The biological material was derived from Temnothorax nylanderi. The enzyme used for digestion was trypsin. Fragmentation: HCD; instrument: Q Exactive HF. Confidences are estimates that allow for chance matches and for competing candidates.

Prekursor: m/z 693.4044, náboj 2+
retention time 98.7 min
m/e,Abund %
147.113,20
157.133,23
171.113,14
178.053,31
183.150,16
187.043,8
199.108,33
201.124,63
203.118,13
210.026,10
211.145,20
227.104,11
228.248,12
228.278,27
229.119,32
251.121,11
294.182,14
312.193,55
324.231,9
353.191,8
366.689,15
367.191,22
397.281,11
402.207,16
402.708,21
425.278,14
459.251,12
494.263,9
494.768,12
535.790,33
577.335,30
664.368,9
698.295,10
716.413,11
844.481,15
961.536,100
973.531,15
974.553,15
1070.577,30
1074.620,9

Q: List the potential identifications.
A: TPLLPSLSPYGLK 0.99

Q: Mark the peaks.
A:
  147.11 y_1
  577.34 y_5
  664.37 y_6
  961.54 y_9
  1074.62 y_10
  199.11 b_2
  312.19 b_3
  425.28 b_4
  294.18 b_3-H2O
  171.11 a_2
  397.28 a_4
  324.23 PLL internal

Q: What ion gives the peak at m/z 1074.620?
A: Assignment for m/z 1074.620: y_10, i.e. the last 10 residues (LPSLSPYGLK), charge 1+.

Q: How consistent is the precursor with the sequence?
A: The m/z calculates to 693.4056, so the error is -1.7 ppm.

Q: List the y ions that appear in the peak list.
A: y1, y5, y6, y9 and y10.

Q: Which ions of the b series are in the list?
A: b2, b3 and b4.